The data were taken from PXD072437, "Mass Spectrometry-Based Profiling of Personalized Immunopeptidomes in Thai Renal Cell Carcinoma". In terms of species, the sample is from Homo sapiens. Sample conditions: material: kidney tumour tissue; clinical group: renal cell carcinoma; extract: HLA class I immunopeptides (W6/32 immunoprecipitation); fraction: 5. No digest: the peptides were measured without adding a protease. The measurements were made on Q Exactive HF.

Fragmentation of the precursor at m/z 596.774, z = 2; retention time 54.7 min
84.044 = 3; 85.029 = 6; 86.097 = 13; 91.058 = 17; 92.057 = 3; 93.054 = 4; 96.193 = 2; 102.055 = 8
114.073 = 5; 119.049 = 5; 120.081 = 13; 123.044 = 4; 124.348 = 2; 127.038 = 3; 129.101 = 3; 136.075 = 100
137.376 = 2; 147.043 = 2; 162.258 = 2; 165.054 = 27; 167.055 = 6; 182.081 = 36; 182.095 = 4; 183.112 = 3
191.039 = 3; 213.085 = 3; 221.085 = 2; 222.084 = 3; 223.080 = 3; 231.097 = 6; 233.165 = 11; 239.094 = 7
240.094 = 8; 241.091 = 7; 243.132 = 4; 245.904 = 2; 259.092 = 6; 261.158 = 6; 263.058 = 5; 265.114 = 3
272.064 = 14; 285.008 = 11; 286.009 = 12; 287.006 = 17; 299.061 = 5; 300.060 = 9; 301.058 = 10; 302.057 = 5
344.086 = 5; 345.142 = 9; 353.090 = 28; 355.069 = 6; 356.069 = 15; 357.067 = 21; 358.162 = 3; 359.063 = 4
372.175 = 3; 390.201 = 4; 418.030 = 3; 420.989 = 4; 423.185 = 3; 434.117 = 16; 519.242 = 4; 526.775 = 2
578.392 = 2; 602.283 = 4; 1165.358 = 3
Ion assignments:
m/z 136.075: imm Y
m/z 182.081: y1
m/z 120.081: imm F
m/z 86.097: imm L/I
m/z 233.165: a2
m/z 345.142: y2
m/z 102.055: imm E
m/z 261.158: b2
m/z 519.242: b4
m/z 390.201: b3
m/z 84.044: imm E-H2O
m/z 358.162: internal EEV
m/z 372.175: internal LEE
Top candidate: FLEEVTEYY 0.98
Monoisotopic mass: 1191.5336 Da | Backbone bonds with an ion: 5 of 8 | Species: Homo sapiens | Observed mass: 1191.533 Da | Order not fixed by the main ion series: F1-L2, V5-E7